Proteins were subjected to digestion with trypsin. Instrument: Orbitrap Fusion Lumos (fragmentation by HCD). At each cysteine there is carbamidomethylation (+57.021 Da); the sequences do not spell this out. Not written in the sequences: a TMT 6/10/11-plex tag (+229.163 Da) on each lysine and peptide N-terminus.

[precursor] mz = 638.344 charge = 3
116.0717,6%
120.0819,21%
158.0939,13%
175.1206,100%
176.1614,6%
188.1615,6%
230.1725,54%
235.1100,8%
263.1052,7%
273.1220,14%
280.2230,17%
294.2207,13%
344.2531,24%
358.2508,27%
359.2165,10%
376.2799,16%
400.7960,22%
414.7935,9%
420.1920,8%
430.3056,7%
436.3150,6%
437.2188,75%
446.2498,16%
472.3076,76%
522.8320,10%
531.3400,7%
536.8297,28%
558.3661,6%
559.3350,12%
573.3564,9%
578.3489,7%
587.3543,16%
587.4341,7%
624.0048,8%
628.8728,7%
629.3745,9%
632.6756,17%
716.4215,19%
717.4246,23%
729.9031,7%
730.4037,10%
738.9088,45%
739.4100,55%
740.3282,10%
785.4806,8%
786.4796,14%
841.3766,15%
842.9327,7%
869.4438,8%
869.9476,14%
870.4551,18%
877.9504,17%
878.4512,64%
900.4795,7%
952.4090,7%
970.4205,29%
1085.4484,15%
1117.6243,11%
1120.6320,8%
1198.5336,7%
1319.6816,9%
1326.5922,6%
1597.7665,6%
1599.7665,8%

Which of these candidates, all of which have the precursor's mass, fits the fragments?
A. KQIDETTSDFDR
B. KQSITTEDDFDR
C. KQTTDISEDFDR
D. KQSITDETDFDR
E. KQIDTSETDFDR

KQIDETTSDFDR, option A. Tally of matched b and y ions: 16 for A, 9 for B, 10 for C, 9 for D and 14 for E.

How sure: 99%
What each peak is: 175.12 y1, 437.22 y3, 740.33 y6, 841.38 y7, 970.42 y8, 1085.45 y9, 1198.53 y10, 1326.59 y11, 587.43 b1, 294.22 b1^2+, 358.25 b2^2+, 414.79 b3^2+, 472.31 b4^2+, 536.83 b5^2+, 587.35 b6^2+, 738.91 b9^2+, 158.09 y1-17, 273.12 y2-17, 420.19 y3-17, 952.41 y8-18, 578.35 b6-18^2+, 628.87 b7-18^2+, 729.90 b9-18^2+, 632.68 parent-17^3+, 235.11 int DF-28, 263.11 int DF, 120.08 imm(F), 230.17 whole tag, 629.37 b7-18^2+ iso1, 730.40 b9-18^2+ iso1, 739.41 b9^2+ iso1